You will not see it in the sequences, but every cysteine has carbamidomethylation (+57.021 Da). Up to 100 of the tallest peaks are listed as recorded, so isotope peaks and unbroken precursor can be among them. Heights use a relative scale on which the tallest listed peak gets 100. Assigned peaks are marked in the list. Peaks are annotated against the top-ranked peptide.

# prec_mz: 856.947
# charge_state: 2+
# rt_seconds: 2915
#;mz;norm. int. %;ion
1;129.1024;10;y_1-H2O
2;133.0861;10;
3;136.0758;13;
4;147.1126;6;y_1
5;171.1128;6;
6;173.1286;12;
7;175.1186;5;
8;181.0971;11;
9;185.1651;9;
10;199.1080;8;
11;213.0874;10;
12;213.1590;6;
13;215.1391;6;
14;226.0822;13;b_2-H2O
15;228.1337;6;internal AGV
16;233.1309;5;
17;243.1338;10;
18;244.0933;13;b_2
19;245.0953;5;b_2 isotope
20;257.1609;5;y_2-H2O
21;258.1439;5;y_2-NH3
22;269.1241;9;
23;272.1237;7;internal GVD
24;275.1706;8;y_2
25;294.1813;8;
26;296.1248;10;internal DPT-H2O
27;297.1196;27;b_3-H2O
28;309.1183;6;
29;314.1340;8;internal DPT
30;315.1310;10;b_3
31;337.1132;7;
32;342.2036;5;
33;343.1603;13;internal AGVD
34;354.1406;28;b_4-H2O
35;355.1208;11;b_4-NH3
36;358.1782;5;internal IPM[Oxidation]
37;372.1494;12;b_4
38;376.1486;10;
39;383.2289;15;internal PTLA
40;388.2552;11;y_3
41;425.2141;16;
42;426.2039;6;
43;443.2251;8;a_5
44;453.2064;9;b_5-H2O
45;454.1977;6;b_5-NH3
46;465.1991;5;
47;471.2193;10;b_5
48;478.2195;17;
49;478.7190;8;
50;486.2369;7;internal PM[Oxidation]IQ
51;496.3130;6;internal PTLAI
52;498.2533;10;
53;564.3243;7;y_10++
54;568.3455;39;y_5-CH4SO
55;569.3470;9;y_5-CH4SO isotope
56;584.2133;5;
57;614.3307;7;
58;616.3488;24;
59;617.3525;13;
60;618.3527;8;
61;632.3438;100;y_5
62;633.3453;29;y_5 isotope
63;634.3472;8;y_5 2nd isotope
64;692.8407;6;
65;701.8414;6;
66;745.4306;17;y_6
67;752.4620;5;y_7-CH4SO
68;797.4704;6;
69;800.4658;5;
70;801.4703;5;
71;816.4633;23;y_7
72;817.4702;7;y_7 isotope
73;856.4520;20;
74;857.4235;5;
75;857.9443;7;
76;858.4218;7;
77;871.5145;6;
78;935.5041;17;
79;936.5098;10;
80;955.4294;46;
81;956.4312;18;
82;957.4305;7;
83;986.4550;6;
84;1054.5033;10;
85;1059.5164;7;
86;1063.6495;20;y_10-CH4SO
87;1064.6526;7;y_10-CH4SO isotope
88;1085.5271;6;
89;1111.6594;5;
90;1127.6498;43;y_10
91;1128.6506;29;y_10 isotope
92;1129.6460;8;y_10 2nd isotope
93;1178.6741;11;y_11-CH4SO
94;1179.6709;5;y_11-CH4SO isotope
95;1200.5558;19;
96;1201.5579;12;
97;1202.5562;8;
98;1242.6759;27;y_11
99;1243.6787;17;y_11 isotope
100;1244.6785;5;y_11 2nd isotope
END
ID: ENAGVDPTLAIPM[Oxidation]IQK
Chance of being right: 99%
Modifications: oxidation on M13; Intensity explained: 57%; Bonds covered: 11 of 15; Protein match: G-patch domain and KOW motifs-containing protein (GPKOW, Q92917); Organism: Homo sapiens; Residues whose order the peaks leave open: E1-N2, P7-L9, P12-M13

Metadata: Derived from Homo sapiens. For digestion, trypsin was used. Fragmentation by HCD.